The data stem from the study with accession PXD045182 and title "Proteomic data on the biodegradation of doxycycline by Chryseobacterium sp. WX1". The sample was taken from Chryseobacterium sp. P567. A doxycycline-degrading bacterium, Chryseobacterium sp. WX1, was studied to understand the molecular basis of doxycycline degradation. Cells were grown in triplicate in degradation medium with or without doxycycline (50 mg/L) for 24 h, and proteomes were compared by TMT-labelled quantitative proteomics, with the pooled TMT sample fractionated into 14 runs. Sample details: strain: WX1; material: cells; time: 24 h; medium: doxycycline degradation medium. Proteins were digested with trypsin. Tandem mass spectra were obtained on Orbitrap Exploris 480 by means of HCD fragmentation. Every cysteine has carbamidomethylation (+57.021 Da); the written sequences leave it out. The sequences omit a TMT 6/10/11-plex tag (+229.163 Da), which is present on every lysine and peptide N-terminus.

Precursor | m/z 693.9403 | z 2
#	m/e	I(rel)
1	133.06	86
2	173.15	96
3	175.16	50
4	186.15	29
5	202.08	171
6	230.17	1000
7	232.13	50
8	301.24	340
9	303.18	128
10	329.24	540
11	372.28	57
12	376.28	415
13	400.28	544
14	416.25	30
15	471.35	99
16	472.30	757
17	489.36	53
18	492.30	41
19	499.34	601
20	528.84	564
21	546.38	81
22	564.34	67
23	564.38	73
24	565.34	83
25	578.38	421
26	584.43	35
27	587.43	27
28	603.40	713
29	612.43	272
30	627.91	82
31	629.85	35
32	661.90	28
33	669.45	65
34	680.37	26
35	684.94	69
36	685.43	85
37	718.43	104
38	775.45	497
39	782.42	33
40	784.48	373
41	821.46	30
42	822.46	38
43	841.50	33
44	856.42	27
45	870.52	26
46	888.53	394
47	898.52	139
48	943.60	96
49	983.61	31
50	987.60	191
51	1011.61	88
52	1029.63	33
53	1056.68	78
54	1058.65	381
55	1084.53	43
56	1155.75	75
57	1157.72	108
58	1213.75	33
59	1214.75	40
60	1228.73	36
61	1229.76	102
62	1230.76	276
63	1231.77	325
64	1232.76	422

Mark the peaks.
mz,ion
230.17,intact tag
603.40,y(4)
499.34,b(3)
400.28,b(2)
329.24,b(1)
775.45,y(6)
376.28,y(1)
888.53,y(7)
1058.65,y(9)
784.48,b(6)
301.24,a(1)
612.43,b(4)
987.60,y(8)
898.52,b(8)
718.43,y(5)
471.35,a(3)
1011.61,b(9)
685.43,prec-NH3^2
546.38,y(3)
669.45,b(5)
372.28,a(2)
489.36,y(2)
584.43,a(4)
841.50,b(7)
983.61,a(9)
870.52,y(7)-H2O

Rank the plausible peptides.
VAVIGDGGIK
Conf.: confident, 99%
Lower-ranked matches: nothing close